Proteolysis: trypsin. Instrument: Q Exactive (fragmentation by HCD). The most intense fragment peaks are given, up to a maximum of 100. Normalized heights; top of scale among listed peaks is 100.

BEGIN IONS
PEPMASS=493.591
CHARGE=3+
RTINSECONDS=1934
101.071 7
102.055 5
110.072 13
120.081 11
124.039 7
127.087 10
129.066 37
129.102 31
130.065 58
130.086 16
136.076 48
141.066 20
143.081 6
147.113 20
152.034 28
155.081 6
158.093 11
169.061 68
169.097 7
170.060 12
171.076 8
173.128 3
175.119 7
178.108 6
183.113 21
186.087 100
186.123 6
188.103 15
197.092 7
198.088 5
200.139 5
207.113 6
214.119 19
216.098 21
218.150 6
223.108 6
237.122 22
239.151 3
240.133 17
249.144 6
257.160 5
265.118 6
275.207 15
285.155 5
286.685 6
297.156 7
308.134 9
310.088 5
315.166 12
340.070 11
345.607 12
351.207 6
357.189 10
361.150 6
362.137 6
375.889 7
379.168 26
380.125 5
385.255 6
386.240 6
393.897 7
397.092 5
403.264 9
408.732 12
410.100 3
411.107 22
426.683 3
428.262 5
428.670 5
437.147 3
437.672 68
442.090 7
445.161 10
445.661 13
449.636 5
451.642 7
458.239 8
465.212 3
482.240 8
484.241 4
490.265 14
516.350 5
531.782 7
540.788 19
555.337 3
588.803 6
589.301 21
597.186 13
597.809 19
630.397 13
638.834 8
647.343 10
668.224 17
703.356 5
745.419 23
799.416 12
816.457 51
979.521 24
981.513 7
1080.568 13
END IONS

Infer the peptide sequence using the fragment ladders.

The uncharged mass of the precursor at m/z 493.591 (3+) is 1477.751 Da.

y ions read from the C-terminal end; the starting point is water plus a proton (19.018):
y1 147.113: +128.095 = K
y2 275.207: +128.094 = K
y3 403.264: +128.057 = Q
y4 516.350: +113.086 = L/I
y5 630.397: +114.047 = N
y6 745.419: +115.022 = D
y7 816.457: +71.038 = A
y8 979.521: +163.064 = Y
y9 1080.568: +101.047 = T
Taking the last y ion from MH+ leaves 398.19 = residues left unassigned

b ladder as read from the N-terminus, with a proton (1.007) as the base:
b2 186.087: +185.080 = a gap that could be A + N, or G + Q
b3 285.155: +99.068 = V

Given the precursor mass, the b ion at 285.155 and the y ion at 1080.568 break bonds that are 114.04 apart: N

Reading, N- to C-terminus: (185.080 Da)VNTYADNLQKK (unresolved stretches are given as masses). L stands for leucine or isoleucine, which have the same mass.

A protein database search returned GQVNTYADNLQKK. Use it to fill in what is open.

GQ accounts for the 185.080 gap (calc. 185.080).
Calculated mass 1477.753 Da; observed 1477.751 Da.

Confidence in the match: secure
Identified fragments: 101.07 (imm Q) | 129.10 (y1-18) | 130.09 (y1-17) | 136.08 (imm Y) | 147.11 (y1) | 158.09 (a2) | 169.06 (b2-17) | 186.09 (b2) | 186.12 (int. VN-28) | 188.10 (int. NT-28) | 198.09 (int. NT-18) | 214.12 (int. VN) | 216.10 (int. NT) | 237.12 (int. TY-28) | 257.16 (a3) | 265.12 (int. TY) | 275.21 (y2) | 285.16 (b3) | 297.16 (int. VNT-18) | 315.17 (int. VNT) | 385.26 (y3-18) | 386.24 (y3-17) | 403.26 (y3) | 408.73 (y7(2+)) | 482.24 (b5-18) | 490.27 (y8(2+)) | 516.35 (y4) | 531.78 (y9-18(2+)) | 540.79 (y9(2+)) | 588.80 (y10-18(2+)) | 589.30 (y10-17(2+)) | 597.81 (y10(2+)) | 630.40 (y5) | 638.83 (y11-17(2+)) | 647.34 (y11(2+)) | 745.42 (y6) | 816.46 (y7) | 979.52 (y8) | 1080.57 (y9)